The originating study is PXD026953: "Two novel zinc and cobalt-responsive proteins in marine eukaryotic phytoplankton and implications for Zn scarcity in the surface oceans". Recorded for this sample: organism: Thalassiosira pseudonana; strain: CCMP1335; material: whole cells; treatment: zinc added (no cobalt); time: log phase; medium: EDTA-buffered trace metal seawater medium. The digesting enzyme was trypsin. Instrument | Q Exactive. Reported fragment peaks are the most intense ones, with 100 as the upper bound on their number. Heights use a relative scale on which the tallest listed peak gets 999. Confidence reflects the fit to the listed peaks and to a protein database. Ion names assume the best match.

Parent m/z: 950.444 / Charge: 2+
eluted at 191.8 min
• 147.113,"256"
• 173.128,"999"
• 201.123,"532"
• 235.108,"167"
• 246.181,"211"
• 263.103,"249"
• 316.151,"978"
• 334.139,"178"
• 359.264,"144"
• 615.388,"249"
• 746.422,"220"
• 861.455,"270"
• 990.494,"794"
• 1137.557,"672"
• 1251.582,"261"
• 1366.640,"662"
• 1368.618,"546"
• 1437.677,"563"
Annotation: {"147.113": "y1", "246.181": "y2", "359.264": "y3", "615.388": "y6", "746.422": "y7", "861.455": "y8", "990.494": "y9", "1137.557": "y10", "1251.582": "y11", "1366.640": "y12", "1437.677": "y13", "201.123": "b2", "316.151": "b3", "173.128": "a2", "235.108": "DF-28 internal", "263.103": "DF internal", "334.139": "DFA internal"}
Sequences that fit: {"SIDFADNFEDMGAQLVK": "99%"}
Modifications: none
Elemental formula: C83H126N20O29S
Calculated mass: 1898.8720 Da
Cleavages seen: 13 of 16
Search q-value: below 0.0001
Protein: Mitochondrial chaperonin (HSP60, B5YLQ5)
Neutral mass: 1898.873 Da
Order not fixed by the main ion series: S1-I2, G12-Q14